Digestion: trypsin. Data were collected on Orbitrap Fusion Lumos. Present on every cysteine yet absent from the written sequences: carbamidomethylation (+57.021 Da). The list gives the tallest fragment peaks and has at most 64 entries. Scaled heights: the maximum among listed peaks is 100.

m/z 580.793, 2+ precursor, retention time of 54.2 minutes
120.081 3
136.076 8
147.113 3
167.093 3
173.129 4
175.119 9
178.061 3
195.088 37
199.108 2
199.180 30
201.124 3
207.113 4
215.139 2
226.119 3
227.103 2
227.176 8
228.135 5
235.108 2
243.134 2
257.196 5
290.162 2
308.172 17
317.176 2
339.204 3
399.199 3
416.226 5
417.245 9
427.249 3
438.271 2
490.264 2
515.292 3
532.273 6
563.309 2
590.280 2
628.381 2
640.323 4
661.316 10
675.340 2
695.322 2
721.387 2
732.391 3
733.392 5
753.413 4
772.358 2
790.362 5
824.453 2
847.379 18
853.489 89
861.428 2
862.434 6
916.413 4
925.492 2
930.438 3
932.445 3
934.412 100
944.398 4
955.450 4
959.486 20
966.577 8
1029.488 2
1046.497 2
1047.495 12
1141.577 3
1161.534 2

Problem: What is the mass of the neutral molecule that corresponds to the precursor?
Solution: Subtract 1.00728 from the m/z and multiply the result by 2: 1159.571 Da.

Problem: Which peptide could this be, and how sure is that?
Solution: LLSGEEDLER
Confidence in the match: very strong

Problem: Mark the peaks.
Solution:
* 173.13 = LS-CO internal
* 175.12 = y1
* 199.18 = a2
* 201.12 = LS internal
* 215.14 = LE-CO internal
* 227.18 = b2
* 243.13 = LE internal
* 417.25 = y3
* 532.27 = y4
* 661.32 = y5
* 790.36 = y6
* 847.38 = y7
* 934.41 = y8
* 1029.49 = y9-H2O
* 1047.50 = y9
Another precursor seems to contribute: GHIPQLVPSGR (2+, m/z 580.83): b2 195.09, b3 308.17, y4 416.23, y5 515.29, y6 628.38, y8 853.49, y9 966.58